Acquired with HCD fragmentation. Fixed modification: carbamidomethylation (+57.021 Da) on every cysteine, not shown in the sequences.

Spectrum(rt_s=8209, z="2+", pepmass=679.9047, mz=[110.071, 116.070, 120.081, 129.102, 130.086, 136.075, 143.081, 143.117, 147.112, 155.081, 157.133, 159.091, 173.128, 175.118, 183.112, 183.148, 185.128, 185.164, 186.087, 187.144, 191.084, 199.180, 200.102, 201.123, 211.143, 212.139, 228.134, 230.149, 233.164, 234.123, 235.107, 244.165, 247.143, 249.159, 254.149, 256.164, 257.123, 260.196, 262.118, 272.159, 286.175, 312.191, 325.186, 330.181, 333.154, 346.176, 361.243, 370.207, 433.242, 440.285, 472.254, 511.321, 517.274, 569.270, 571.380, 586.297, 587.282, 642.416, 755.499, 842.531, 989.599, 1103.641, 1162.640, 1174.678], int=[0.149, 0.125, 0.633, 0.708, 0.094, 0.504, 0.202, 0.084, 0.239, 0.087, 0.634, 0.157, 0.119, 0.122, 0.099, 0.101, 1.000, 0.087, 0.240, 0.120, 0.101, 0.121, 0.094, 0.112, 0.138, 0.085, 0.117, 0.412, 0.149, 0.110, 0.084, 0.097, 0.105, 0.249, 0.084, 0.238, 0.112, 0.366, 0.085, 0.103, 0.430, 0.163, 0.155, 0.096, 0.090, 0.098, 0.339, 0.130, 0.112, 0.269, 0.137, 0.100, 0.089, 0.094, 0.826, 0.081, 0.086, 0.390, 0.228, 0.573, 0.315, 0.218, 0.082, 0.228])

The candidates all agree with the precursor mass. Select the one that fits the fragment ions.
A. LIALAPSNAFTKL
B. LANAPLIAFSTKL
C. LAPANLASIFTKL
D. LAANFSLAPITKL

D fits best.

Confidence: secure, 99%
Fragment matches: {"y2": 260.196, "y3": 361.243, "y5": 571.380, "y6": 642.416, "y7": 755.499, "y8": 842.531, "y9": 989.599, "y10": 1103.641, "y11": 1174.678, "b2": 185.128, "b3": 256.164, "b4": 370.207, "b5": 517.274, "b6-H2O": 586.297, "b6-NH3": 587.282, "a2": 157.133, "int(AA)": 143.081, "int(SL-CO)": 173.128, "int(SL-H2O)": 183.112, "int(PI-CO)": 183.148, "int(AN)": 186.087, "int(SL)": 201.123, "int(PI)": 211.143, "int(TK-H2O)": 212.139, "int(TK)": 230.149, "int(NF-CO)": 234.123, "int(FS)": 235.107, "int(SLA-H2O)": 254.149, "int(AAN)": 257.123, "int(NF)": 262.118, "int(SLA)": 272.159, "int(PIT)": 312.191, "int(ANF)": 333.154, "int(PITK)": 440.285, "F immonium": 120.081}